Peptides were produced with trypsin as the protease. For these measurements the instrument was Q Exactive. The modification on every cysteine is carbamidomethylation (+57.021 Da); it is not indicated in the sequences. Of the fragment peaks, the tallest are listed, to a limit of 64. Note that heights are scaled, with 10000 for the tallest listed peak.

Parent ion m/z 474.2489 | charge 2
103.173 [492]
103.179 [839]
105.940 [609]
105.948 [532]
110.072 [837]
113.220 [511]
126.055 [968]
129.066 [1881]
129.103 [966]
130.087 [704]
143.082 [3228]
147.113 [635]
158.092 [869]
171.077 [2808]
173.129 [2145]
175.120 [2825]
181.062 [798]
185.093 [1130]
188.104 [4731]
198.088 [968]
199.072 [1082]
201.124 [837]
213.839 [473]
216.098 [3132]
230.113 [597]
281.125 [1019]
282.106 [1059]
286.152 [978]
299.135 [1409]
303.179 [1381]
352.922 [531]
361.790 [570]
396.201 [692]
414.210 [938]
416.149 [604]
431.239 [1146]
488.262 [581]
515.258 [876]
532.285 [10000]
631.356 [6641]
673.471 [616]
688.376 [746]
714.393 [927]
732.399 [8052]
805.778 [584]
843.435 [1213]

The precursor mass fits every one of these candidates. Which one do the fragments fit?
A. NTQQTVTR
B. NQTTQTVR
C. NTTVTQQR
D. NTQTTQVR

C - NTTVTQQR. Matched b and y ion counts: 3 for A, 1 for B, 7 for C and 3 for D.

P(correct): 99%
Fragment ions: 158.092 y1-NH3+; 173.129 int. TV-CO; 175.120 y1+; 188.104 a2+; 198.088 b2-H2O+; 199.072 b2-NH3+; 201.124 int. TV; 216.098 b2+; 230.113 int. TQ; 286.152 y2-NH3+; 299.135 b3-H2O+; 303.179 y2+; 414.210 y3-NH3+; 431.239 y3+; 515.258 y4-NH3+; 532.285 y4+; 631.356 y5+; 714.393 y6-H2O+; 732.399 y6+